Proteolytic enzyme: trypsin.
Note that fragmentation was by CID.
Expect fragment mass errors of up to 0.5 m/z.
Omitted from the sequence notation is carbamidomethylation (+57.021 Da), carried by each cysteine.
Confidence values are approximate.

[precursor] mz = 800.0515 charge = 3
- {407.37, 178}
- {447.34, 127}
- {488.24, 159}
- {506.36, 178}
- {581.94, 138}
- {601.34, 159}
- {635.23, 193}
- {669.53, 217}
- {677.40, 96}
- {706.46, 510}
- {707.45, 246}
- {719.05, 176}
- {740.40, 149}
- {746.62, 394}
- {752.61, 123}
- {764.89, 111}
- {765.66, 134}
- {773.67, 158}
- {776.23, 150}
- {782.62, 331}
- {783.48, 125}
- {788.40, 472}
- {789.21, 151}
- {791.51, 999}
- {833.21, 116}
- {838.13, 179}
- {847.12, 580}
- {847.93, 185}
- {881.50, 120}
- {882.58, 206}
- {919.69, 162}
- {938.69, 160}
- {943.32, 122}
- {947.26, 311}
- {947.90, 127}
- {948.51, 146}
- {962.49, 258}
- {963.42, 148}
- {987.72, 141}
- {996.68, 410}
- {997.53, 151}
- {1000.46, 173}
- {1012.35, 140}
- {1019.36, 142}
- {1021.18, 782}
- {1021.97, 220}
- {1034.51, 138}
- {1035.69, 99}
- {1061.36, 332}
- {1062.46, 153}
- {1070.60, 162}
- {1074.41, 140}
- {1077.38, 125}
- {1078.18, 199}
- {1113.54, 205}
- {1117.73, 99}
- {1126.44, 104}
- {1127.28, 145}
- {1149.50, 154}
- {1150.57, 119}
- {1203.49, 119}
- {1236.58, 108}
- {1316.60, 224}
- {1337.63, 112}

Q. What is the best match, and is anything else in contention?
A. YSSSHTDAIVTSDDNVAEVFLK
Conf.: 0.99

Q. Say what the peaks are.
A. y3 407.37, y4 506.36, b11^2 581.94, y5 or a6 635.23, y12^2 669.53, y6 706.46, y6 13C 707.45, y13^2 719.05, b14^2 740.40, b15-H2O^2 or y7-NH3 788.40, b16-H2O^2 838.13, b16^2 847.12, b17^2 882.58, y8 919.69, b18^2 947.26, b9 962.49, b9 13C 963.42, y18^2 or b19-H2O^2 987.72, b19^2 996.68, y9 1034.51, y9 13C 1035.69, b10 or b20-H2O^2 1061.36, y20^2 1074.41, b21^2 1126.44, y10 1149.50, y10 13C 1150.57, y11 1236.58, y12 1337.63

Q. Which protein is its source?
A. Delta-1-pyrroline-5-carboxylate synthase (A0A8W8IKS0), residues 695 to 716 (not unique: other genes encoding it, 3).

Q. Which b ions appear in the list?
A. b9, b11, b14, b16, b17, b18, b19 and b21.

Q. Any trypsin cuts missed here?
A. Missed sites: 0.

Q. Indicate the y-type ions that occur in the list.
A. y3, y4, y6, y8, y9, y10, y11, y12, y13 and y20.